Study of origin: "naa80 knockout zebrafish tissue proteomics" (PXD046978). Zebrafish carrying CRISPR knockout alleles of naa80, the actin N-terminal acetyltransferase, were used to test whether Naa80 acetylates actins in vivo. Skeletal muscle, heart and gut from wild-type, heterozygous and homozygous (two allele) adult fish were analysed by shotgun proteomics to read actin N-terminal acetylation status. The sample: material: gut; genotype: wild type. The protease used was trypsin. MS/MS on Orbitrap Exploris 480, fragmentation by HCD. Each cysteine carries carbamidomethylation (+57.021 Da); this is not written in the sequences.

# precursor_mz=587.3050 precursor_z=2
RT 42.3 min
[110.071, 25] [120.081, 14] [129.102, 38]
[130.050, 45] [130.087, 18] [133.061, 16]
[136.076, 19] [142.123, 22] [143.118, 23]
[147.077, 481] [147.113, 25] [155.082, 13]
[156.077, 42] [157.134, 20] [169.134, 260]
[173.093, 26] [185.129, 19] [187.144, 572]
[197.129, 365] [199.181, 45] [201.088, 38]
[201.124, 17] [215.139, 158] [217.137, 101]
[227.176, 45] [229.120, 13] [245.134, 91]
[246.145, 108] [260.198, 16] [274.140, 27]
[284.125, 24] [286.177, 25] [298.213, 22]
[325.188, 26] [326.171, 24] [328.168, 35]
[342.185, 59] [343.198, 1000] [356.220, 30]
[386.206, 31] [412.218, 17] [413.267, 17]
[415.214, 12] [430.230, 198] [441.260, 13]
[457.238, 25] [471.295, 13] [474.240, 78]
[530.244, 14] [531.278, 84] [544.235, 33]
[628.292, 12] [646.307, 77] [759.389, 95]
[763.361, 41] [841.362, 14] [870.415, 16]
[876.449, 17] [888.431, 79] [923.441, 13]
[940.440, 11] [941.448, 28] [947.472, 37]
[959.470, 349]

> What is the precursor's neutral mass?
1172.595 Da. Working: subtract the proton mass 1.00728 from the m/z, then multiply by 2.

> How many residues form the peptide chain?
11 amino acid residues.

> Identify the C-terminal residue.
Lysine, i.e. K.

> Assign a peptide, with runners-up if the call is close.
TIAEIDTPGEK - 0.99

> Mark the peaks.
147.113: y1, 430.230: y4, 531.278: y5, 646.307: y6, 759.389: y7, 888.431: y8, 959.470: y9, 215.139: b2, 286.177: b3, 129.102: y1-H2O, 130.087: y1-NH3, 412.218: y4-H2O, 628.292: y6-H2O, 870.415: y8-H2O, 197.129: b2-H2O, 187.144: a2, 155.082: int. PG, 157.134: int. IA-CO, 173.093: int. AE-CO, 185.129: int. IA, 201.088: int. AE, 201.124: int. ID-CO, 229.120: int. ID, 284.125: int. PGE

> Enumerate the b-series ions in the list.
b2 and b3.

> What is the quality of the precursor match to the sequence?
Theoretical m/z 587.3035; mass error +2.5 ppm.